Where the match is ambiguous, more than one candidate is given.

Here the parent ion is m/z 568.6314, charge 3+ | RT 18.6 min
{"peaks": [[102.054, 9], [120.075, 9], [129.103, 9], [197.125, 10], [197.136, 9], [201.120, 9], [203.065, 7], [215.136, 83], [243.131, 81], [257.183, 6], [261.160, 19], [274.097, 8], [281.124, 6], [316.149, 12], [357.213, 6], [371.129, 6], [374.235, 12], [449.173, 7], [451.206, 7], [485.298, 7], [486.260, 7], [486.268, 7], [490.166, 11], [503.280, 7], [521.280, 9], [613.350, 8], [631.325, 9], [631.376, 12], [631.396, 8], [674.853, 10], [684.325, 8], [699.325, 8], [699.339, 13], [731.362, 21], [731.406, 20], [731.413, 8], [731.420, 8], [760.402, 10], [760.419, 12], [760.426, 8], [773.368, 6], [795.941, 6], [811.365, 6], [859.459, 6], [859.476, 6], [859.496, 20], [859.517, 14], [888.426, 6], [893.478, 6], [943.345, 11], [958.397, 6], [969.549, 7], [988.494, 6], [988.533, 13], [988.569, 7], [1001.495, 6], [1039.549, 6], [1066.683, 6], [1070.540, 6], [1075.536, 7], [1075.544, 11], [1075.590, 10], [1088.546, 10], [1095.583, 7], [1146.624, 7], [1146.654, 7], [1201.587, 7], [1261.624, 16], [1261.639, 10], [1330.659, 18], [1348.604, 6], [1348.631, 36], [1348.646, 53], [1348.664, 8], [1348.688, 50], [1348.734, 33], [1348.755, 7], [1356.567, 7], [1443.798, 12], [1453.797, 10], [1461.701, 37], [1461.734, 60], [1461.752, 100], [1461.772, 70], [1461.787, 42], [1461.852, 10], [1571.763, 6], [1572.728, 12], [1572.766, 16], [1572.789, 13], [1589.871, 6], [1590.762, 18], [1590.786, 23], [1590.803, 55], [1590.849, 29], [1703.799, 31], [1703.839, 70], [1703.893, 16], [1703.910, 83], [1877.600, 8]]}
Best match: IEISDASEVEKEINK (confidence 0.99)
Formula: C72H122N18O29
Theoretical neutral mass: 1702.8625 Da
Matched intensity: 32%
Observed mass: 1702.872 Da
Order not fixed by the main ion series: N14-K15
Annotation:
imm(E) 102.054
y_1-H2O 129.103
a_2 215.136
b_2 243.131
y_2 261.160
internal ISD 316.149
y_3-NH3 357.213
y_3 374.235
y_4-NH3 486.260
y_4 503.280
y_5-H2O 613.350
y_11²⁺ 631.325
y_5 631.376
y_12²⁺ 674.853
y_13²⁺ 731.362
y_6 760.419
y_7 859.496
y_8 988.533
y_9 1075.544
y_10 1146.624
b_11 1201.587
y_11 1261.624
b_12 1330.659
y_12 1348.664
y_13 1461.752
y_14-H2O 1572.766
y_14 1590.786

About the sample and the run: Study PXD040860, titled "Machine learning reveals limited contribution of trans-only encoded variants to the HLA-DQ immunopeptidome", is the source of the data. Source species: Homo sapiens. Conditions of this sample: run type: fraction series; strain: IHW09031; material: HLA-homozygous B lymphoblastoid cells; medium: RPMI with 15% fetal bovine serum and sodium pyruvate; extract: HLA-DQ-bound peptides (SPVL3 antibody affinity eluate); fraction: RP-HPLC fraction 20. The spectra come from peptides that were not subjected to protease digestion. Acquisition instrument: TripleTOF 5600.